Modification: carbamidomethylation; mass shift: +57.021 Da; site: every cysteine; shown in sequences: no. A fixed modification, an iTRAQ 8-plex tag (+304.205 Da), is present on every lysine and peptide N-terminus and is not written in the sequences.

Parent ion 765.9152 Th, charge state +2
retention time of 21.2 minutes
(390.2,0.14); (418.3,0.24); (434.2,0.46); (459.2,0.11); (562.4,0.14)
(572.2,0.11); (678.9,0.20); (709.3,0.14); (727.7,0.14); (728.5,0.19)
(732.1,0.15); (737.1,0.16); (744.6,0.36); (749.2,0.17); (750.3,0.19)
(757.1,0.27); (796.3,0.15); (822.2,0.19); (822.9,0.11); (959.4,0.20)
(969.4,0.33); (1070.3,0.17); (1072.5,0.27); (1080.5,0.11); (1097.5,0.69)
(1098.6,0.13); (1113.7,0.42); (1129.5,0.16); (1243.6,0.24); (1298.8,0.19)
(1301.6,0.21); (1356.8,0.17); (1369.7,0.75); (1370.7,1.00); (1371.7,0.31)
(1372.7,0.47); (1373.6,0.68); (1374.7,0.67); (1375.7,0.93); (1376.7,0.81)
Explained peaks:
459.2,y4
572.2,y5
969.4,y8
1097.5,y9
434.2,b1
562.4,b2
709.3,b3
796.3,b4
959.4,b5
1072.5,b6
1129.5,b7
1243.6,b8
1356.8,b9
1080.5,y9-17
757.1,prec-18(2+)
1098.6,y9+i
Best match: EQFSYLGNLR, probability 99%
Modified residues: only the fixed ones
Monoisotopic mass: 1529.8145 Da
Precursor mass error: +0.9 ppm
Bond coverage: 9 of 9
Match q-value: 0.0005
Protein match: Nicotinate phosphoribosyltransferase (NPT1, P39683)
Position in protein: 55-64
Protein's organism: Saccharomyces cerevisiae
Precursor neutral mass: 1529.816 Da

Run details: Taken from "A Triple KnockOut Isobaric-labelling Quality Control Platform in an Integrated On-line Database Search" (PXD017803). Biological source: Saccharomyces cerevisiae. Enzymatic digestion was performed using trypsin. The technique used to fragment the peptides was CID. Fragment masses are of low resolution, good to about 0.5 m/z.